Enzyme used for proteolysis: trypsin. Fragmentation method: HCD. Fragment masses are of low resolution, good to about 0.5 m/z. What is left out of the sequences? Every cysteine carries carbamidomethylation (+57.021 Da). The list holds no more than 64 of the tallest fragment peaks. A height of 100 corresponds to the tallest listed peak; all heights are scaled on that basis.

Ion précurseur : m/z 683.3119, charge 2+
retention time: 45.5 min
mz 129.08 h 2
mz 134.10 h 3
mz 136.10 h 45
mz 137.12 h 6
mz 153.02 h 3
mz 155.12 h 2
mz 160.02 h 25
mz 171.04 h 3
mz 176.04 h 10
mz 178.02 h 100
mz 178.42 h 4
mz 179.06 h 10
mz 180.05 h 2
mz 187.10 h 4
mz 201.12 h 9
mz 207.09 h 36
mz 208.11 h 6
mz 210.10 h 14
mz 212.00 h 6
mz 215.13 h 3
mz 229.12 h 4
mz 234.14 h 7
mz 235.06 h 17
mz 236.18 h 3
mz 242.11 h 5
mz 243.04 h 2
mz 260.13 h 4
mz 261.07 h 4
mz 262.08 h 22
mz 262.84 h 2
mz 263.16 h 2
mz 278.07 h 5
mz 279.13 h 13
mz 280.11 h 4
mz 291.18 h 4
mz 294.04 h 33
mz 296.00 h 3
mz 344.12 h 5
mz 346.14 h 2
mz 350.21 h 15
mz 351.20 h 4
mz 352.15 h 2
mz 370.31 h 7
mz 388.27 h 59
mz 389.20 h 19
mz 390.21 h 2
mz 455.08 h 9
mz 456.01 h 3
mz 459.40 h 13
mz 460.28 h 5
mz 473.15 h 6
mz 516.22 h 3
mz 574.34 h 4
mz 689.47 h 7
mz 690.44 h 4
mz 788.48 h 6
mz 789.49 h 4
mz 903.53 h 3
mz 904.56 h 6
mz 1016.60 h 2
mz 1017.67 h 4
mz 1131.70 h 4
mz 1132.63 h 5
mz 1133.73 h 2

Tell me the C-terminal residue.
Lysine, i.e. K.

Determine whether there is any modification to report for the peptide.
No modification to report.

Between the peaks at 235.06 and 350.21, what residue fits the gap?
Gap: 115.15 | Match: aspartate (D) | Residue mass: 115.03

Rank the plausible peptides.
AYDLDVDDAPGSK
Probability correct: 0.99
Close rivals: none close

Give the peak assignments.
129.08 y1-H2O; 136.10 imm(Y); 207.09 a2; 234.14 y2; 235.06 b2; 291.18 y3; 350.21 b3; 351.20 b3 isotope; 370.31 y4-H2O; 388.27 y4; 389.20 y4 isotope; 459.40 y5; 460.28 y5 isotope; 574.34 y6; 689.47 y7; 690.44 y7 isotope; 788.48 y8; 789.49 y8 isotope; 903.53 y9; 1016.60 y10; 1131.70 y11; 1132.63 b11; 1133.73 b11 isotope